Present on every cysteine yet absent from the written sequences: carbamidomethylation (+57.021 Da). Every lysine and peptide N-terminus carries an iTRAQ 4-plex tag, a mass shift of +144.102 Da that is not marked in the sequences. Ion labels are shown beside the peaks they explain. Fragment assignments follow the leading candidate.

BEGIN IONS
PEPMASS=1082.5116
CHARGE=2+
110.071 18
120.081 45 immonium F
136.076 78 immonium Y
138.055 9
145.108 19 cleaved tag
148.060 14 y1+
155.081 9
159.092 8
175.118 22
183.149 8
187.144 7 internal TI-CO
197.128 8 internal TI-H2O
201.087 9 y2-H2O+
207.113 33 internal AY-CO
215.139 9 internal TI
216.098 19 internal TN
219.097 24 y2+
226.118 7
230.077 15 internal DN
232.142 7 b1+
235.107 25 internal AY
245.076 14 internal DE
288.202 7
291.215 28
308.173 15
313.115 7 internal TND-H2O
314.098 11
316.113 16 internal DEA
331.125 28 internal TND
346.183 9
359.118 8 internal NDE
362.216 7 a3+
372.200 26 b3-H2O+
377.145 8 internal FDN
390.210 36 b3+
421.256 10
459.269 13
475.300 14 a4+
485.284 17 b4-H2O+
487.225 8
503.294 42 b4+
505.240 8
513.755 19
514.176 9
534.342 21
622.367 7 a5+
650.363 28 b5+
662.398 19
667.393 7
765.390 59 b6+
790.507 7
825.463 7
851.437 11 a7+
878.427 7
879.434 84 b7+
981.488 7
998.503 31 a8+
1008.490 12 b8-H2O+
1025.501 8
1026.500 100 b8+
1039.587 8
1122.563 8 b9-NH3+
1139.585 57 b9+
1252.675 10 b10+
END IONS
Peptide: SGTIFDNFLITNDEAYAE
Confidence in the match: 0.99
Formula: C94[13C]3H142N21[15N]O34
Calculated monoisotopic mass: 2163.0130 Da
Source protein: Calreticulin (Calr, P14211)
Location: 323-340
Taxon: Mus musculus
Observed mass: 2163.009 Da
Peptide ends: one end was not made by the enzyme
Order taken from the database: G2-T3, T11-Y16

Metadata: Source species: Mus musculus. Sample conditions: material: sperm; itraq mix: Cmtm4 knockout and wild type. Digested with trypsin. Spectra from Q Exactive.